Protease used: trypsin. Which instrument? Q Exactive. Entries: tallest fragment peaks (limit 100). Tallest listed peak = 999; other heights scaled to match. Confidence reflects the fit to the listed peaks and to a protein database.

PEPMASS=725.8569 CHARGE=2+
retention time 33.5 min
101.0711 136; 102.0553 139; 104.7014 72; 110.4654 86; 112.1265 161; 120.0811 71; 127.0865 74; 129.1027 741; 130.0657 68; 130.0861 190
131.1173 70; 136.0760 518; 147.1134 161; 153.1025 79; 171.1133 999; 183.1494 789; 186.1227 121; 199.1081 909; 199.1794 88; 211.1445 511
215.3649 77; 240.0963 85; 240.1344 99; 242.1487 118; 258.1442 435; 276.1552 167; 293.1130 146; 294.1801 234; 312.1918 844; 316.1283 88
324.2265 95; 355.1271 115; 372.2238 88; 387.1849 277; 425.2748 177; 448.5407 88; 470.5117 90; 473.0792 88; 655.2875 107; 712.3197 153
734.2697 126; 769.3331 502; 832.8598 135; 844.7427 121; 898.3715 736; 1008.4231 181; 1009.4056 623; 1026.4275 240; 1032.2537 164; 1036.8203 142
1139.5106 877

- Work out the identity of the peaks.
  101.0711 → imm. Q
102.0553 → imm. E
129.1027 → y1-H2O
130.0861 → y1-NH3
136.0760 → imm. Y
147.1134 → y1
171.1133 → a2
183.1494 → int PI-CO
199.1081 → b2
211.1445 → int PI
242.1487 → int LQ
258.1442 → y2-H2O
276.1552 → y2
293.1130 → int YE
294.1801 → b3-H2O
312.1918 → b3
324.2265 → int PIL
387.1849 → y3-H2O
425.2748 → b4
655.2875 → y5
712.3197 → y6
769.3331 → y7
898.3715 → y8
1008.4231 → y9-H2O
1009.4056 → y9-NH3
1026.4275 → y9
1139.5106 → y10

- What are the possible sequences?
  1. TPILQEGGSYEEK, probability 99%

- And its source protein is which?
  Methyl-accepting chemotaxis protein (TPE_0801, S5ZL48, Treponema pedis), residues 74 to 86.

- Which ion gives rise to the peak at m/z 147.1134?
  The m/z 147.1134 peak is y1, meaning the last residue (K), charge 1+.